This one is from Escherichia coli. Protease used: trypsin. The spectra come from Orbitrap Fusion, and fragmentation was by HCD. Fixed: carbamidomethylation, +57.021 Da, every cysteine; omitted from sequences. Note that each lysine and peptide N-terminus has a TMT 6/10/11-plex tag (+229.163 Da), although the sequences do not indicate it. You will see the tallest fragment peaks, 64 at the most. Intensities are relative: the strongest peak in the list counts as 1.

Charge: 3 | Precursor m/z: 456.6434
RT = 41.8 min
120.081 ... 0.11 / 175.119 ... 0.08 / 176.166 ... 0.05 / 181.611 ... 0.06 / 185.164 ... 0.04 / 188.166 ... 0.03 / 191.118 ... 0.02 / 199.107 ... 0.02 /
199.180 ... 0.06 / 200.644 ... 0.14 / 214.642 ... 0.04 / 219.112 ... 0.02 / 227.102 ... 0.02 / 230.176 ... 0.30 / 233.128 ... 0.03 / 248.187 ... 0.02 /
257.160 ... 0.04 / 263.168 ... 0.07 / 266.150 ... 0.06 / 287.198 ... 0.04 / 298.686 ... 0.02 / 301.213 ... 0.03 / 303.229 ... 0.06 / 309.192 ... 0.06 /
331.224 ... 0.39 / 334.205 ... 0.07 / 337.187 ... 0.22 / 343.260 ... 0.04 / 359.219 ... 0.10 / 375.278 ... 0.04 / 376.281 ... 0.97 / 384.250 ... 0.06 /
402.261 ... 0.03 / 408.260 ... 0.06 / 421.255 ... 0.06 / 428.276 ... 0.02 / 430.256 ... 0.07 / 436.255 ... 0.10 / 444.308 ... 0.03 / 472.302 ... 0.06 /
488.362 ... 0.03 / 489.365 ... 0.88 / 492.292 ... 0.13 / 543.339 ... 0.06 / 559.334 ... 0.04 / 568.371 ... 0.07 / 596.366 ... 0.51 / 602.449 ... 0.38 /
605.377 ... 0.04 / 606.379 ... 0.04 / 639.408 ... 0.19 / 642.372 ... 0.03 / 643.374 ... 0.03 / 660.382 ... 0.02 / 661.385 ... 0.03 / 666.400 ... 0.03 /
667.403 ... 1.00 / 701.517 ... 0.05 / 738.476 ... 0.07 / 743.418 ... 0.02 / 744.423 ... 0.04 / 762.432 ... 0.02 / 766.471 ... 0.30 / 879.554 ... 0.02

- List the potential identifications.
  TPPAAVLLK
How sure: 0.99

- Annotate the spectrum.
  303.229 -> a1 | 331.224 -> b1 | 376.281 -> y1 | 428.276 -> b2 | 489.365 -> y2 | 568.371 -> a4 | 596.366 -> b4 | 602.449 -> y3 | 639.408 -> a5 | 667.403 -> b5 | 701.517 -> y4 | 738.476 -> a6 | 766.471 -> b6 | 879.554 -> b7